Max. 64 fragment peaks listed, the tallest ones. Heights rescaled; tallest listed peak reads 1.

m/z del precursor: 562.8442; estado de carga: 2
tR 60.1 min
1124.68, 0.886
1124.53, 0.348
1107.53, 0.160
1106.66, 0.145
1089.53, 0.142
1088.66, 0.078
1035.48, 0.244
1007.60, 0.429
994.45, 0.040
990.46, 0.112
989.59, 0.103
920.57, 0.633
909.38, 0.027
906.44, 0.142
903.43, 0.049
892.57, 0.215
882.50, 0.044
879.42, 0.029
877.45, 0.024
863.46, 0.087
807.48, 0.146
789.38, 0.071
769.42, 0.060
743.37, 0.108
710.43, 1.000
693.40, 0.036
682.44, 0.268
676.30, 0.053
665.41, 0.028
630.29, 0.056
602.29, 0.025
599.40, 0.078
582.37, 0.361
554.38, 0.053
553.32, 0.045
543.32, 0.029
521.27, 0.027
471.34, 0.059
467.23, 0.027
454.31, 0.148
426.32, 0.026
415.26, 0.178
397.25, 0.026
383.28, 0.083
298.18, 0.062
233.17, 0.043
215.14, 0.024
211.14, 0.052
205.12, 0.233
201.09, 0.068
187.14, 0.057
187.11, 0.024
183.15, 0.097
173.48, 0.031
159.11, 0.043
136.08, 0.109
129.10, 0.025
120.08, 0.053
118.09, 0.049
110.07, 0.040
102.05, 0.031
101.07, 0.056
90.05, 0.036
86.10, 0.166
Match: RILAQQPLSV [confident, 99%]
Modifications: none
Explained intensity: 65%
Precursor neutral mass: 1123.674 Da
Order not shown by the fragments: R1-L3
Fragment assignments: y1 at 118.09, y2 at 205.12, y4 at 415.26, y5 at 543.32, b3 at 383.28, b4 at 454.31, b5 at 582.37, b6 at 710.43, b7 at 807.48, b8 at 920.57, b9 at 1007.60, y2-H2O at 187.11, y4-H2O at 397.25, b6-NH3 at 693.40, b9-H2O at 989.59, a4 at 426.32, a5 at 554.38, a6 at 682.44, a8 at 892.57, p at 1124.68, internal PL-CO at 183.15, internal PL at 211.14, internal PLS at 298.18, imm. L/I at 86.10, imm. Q at 101.07
Probably mixed in: TLDHYLYEA, 2+, precursor 562.77. Ions: y1 at 90.05, b2 at 215.14, b4 at 467.23, b5 at 630.29, b6 at 743.37, b7 at 906.44, b8 at 1035.48

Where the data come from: The sample is from Homo sapiens. Conditions of this sample: run type: fraction series; strain: SK-N-MC expressing HLA-A*02:01; material: cells; health: Ewing sarcoma; treatment: untreated; extract: HLA class I peptides (bb7.2 immunoprecipitation); fraction: 10. Protease digestion: not performed. MS used: Orbitrap Fusion.